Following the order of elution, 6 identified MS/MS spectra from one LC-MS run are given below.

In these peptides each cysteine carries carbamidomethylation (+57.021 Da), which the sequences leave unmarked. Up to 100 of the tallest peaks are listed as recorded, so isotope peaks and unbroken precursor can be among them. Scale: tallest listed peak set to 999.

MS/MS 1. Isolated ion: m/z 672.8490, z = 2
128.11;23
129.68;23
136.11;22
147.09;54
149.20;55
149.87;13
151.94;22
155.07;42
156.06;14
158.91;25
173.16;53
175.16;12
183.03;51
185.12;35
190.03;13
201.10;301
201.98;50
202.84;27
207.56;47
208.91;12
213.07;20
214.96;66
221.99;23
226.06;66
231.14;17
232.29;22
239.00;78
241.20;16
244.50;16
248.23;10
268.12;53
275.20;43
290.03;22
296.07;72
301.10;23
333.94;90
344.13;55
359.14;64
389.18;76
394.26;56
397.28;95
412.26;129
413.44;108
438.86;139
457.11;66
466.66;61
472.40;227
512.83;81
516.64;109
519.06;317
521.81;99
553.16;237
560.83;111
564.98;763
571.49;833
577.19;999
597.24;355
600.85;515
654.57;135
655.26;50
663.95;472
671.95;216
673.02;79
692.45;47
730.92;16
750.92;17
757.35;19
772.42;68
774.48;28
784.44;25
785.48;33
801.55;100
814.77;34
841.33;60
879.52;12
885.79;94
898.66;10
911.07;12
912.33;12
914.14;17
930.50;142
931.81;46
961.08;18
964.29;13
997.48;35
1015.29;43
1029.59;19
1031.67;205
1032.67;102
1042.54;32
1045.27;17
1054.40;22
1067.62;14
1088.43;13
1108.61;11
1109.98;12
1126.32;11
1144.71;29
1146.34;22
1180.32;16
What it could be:
* EAITEFNQHKK	0.98
Calculated monoisotopic mass: 1343.6834 Da
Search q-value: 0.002
From protein: Versicolorin B synthase (FOXG_02667, A0A0J9UJG3)
Residues: 382-392
Fragment ions: 663.95 -> prec-H2O^2, 201.10 -> b2, 1031.67 -> y8, 930.50 -> y7, 654.57 -> y5, 412.26 -> y3, 516.64 -> y8^2, 1032.67 -> y8 isotope, 801.55 -> y6, 397.28 -> b4-H2O, 296.07 -> b3-H2O, 394.26 -> y3-H2O, 147.09 -> y1, 173.16 -> a2, 183.03 -> b2-H2O, 275.20 -> y2, 1042.54 -> a9, 1144.71 -> y9, 784.44 -> y6-NH3

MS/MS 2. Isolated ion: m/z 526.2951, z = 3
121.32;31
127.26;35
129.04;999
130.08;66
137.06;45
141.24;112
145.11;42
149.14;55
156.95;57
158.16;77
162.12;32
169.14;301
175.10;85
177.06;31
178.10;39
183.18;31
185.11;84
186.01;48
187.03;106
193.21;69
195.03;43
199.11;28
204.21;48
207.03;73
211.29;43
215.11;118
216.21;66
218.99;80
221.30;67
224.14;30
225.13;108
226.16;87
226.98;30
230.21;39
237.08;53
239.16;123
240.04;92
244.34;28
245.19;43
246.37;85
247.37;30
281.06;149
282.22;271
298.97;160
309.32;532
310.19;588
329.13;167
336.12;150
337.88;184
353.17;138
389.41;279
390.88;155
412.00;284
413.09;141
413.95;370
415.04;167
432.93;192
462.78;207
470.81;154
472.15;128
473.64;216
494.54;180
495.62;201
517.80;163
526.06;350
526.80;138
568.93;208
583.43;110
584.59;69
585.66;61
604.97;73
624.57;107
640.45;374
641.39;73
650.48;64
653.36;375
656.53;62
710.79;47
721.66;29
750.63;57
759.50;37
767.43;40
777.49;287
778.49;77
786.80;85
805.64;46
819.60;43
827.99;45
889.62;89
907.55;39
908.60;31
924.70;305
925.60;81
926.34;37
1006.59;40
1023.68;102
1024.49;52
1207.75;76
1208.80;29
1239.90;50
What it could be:
* GSKPAIVFHGTVHAR	0.98
Calculated monoisotopic mass: 1575.8634 Da
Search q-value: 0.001
From protein: Carboxypeptidase A4 (FOXG_13348, A0A0J9VV65)
Residues: 160-174
Fragment ions: 309.32 -> y8^3, 653.36 -> b7 or y12^2, 640.45 -> y6, 924.70 -> y8, 777.49 -> y7, 389.41 -> y7^2, 568.93 -> y10^2, 462.78 -> y8^2, 353.17 -> b4-NH3, 583.43 -> y5, 1023.68 -> y9, 246.37 -> y2, 175.10 -> y1, 925.60 -> y8 isotope, 158.16 -> y1-NH3, 778.49 -> y7 isotope, 1207.75 -> y11, 641.39 -> y6 isotope, 1024.49 -> y9 isotope, 245.19 -> a3, 145.11 -> b2, 1208.80 -> y11 isotope

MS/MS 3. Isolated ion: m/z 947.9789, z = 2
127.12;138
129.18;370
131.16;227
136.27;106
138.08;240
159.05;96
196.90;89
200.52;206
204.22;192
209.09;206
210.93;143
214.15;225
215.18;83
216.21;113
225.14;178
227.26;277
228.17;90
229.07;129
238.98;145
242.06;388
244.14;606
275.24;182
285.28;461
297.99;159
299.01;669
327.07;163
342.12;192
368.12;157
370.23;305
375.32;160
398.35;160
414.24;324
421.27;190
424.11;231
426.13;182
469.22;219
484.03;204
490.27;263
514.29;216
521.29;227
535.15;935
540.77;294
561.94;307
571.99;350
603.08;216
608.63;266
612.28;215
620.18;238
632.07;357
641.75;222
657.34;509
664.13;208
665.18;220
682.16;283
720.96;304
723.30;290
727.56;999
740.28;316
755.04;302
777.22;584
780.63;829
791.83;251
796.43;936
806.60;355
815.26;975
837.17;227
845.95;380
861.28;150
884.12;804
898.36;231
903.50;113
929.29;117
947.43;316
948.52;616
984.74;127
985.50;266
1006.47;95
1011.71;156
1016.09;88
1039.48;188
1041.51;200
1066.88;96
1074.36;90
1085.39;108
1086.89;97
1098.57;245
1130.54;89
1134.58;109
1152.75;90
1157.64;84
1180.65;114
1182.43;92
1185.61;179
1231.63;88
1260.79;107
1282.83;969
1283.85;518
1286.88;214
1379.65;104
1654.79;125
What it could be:
* LQGVTNPSGGPETGGLGEPK	0.99
Calculated monoisotopic mass: 1893.9432 Da
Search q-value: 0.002
From protein: Glucoamylase (FOXG_13566, A0A0J9VVG1)
Residues: 113-132
Fragment ions: 1282.83 -> y14, 299.01 -> b3, 244.14 -> y2, 1283.85 -> y14 isotope, 657.34 -> y7, 242.06 -> b2, 129.18 -> y1-H2O, 370.23 -> a4, 1098.57 -> y12, 521.29 -> y11^2, 214.15 -> a2, 1041.51 -> y11, 1185.61 -> y13, 225.14 -> b2-NH3, 398.35 -> b4, 1379.65 -> y15-NH3

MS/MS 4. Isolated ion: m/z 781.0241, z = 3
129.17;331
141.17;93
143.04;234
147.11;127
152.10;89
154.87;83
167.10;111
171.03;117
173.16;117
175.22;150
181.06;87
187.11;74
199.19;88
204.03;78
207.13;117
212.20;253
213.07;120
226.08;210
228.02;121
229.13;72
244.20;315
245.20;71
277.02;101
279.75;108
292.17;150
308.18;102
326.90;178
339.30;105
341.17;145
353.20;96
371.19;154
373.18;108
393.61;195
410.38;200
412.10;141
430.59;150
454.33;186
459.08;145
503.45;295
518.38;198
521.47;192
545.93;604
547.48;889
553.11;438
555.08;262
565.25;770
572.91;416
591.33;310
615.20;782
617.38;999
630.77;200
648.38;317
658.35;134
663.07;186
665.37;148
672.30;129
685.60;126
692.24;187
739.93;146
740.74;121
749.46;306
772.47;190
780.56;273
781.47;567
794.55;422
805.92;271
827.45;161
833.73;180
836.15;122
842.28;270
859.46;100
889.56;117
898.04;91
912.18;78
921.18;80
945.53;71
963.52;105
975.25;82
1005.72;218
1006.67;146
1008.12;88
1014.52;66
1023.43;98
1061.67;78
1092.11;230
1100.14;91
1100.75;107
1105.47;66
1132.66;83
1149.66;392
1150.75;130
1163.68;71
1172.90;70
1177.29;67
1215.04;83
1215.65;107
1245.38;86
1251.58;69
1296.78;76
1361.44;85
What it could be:
* AADGTNEGEISFGSPNPDKYSGK	0.99
Calculated monoisotopic mass: 2340.0506 Da
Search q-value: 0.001
From protein: Peptidase A1 domain-containing protein (FOXG_13837, A0A0J9VX79)
Residues: 260-282
Fragment ions: 794.55 -> y7, 1149.66 -> y11, 129.17 -> y1-H2O, 503.45 -> y9^2, 842.28 -> y16^2, 143.04 -> b2, 1005.72 -> y9, 454.33 -> y4, 827.45 -> b9-H2O, 1006.67 -> y9 isotope, 1150.75 -> y11 isotope, 147.11 -> y1, 963.52 -> y18^2, 1100.14 -> y21^2, 204.03 -> y2, 1296.78 -> y12, 187.11 -> y2-NH3

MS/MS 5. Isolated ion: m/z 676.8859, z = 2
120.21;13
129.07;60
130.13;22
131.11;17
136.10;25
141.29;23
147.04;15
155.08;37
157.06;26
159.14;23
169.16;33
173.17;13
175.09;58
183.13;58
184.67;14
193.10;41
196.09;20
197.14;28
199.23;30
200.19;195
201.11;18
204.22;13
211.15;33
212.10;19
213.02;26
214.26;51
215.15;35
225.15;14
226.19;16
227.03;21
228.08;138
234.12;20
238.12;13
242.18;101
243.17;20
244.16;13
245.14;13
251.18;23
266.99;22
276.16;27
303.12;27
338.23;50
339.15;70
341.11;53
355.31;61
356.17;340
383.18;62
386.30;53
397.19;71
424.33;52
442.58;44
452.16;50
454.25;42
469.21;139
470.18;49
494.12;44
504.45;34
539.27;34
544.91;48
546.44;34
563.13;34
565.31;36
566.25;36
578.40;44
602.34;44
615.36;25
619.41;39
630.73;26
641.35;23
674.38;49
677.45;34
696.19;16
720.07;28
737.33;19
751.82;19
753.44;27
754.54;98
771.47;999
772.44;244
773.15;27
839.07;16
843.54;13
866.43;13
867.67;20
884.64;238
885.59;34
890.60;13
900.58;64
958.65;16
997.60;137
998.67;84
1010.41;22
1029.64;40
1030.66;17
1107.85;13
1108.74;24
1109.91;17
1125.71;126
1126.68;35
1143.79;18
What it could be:
* NLQLLPGNQVTR	0.99
Calculated monoisotopic mass: 1351.7572 Da
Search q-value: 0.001
From protein: Glucose-methanol-choline oxidoreductase N-terminal domain-containing protein (FOXG_09774, A0A0J9VCC2)
Residues: 252-263
Fragment ions: 771.47 -> y7, 356.17 -> b3, 772.44 -> y7 isotope, 884.64 -> y8, 200.19 -> a2, 469.21 -> b4, 228.08 -> b2, 997.60 -> y9, 1125.71 -> y10, 754.54 -> y7-NH3, 998.67 -> y9 isotope, 339.15 -> b3-NH3, 175.09 -> y1, 452.16 -> b4-NH3, 338.23 -> b3-H2O, 674.38 -> y6, 470.18 -> b4 isotope, 565.31 -> b5-NH3, 1126.68 -> y10 isotope, 885.59 -> y8 isotope, 211.15 -> b2-NH3, 753.44 -> y7-H2O, 276.16 -> y2, 157.06 -> y1-H2O

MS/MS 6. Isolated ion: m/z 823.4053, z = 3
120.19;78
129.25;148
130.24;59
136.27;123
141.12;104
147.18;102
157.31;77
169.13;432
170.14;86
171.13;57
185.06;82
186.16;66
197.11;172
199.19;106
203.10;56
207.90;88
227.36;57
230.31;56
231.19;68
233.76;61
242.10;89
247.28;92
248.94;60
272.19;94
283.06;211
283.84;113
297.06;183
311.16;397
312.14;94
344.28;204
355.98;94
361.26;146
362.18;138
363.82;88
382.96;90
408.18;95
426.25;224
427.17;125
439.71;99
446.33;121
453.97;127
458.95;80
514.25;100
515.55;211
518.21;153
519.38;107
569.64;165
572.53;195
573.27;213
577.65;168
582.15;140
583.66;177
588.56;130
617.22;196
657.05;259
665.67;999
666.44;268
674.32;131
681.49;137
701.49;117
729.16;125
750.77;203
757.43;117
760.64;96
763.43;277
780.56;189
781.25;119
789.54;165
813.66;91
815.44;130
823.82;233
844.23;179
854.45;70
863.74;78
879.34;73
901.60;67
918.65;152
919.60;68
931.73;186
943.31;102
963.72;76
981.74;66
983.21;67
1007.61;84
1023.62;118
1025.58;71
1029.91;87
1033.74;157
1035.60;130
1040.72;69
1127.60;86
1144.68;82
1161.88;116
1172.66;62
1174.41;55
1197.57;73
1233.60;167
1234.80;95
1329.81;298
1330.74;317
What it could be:
* M[Oxidation]YDFTLGVPVPAQDEAEAAATKK	0.99
Calculated monoisotopic mass: 2467.1941 Da
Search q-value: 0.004
Fragment ions: 665.67 -> y13^2, 311.16 -> b2, 1329.81 -> y13, 763.43 -> y15^2, 426.25 -> b3, 573.27 -> b4, 617.22 -> y12^2, 844.23 -> b7, 789.54 -> y8, 1033.74 -> y10, 518.21 -> y5, 918.65 -> y9, 674.32 -> b5, 136.27 -> imm. Y, 147.18 -> y1, 943.31 -> b8, 408.18 -> b3-H2O, 1040.72 -> b9, 919.60 -> y9 isotope, 901.60 -> y9-NH3

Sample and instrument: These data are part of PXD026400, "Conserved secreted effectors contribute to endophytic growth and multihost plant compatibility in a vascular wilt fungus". The material is from Fusarium oxysporum f. sp. lycopersici 4287. Apoplastic fluid or culture filtrate concentrated on 3 kDa cutoff Amicon columns, separated by SDS-PAGE, gel pieces excised and in-gel trypsin digested; LC-MS/MS on LTQ Orbitrap Elite. Digestion enzyme: trypsin. Spectra from LTQ Orbitrap Elite. Fragment m/z values are accurate only to about 0.5.